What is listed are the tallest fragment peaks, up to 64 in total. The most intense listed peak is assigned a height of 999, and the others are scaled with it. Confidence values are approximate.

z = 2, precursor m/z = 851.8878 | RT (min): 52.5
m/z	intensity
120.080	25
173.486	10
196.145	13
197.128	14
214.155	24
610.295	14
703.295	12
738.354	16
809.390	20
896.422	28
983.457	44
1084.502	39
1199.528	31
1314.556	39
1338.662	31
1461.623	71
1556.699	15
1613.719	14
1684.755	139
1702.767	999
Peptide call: QLFDDTSSAQSRGYGA
Confidence: 99%
Modifications: none; Molecular formula: C71H107N21O28; Precursor mass error: +0.9 ppm; Intensity explained: 87%; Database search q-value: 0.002; Protein match: Protein YIF1B (YIF1B, Q5BJH7); Observed mass: 1701.761 Da; Residues the ladder does not order: Q1-L2, S11-Y14
Matched peaks:
mz,ion
1702.767,precursor
1461.623,y14
983.457,y10
1314.556,y13
1084.502,y11
1199.528,y12
896.422,y9
120.080,F immonium
214.155,a2
809.390,y8
738.354,y7
1556.699,b14
610.295,y6
1613.719,b15
703.295,b6-NH3

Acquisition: Derived from Homo sapiens. Conditions of this sample: run type: fraction series; strain: SK-N-MC expressing HLA-A*02:01; material: cells; health: Ewing sarcoma; treatment: untreated; extract: HLA class I peptides (bb7.2 immunoprecipitation); fraction: 6. No protease digestion was performed before the peptides were measured. MS used: Orbitrap Fusion.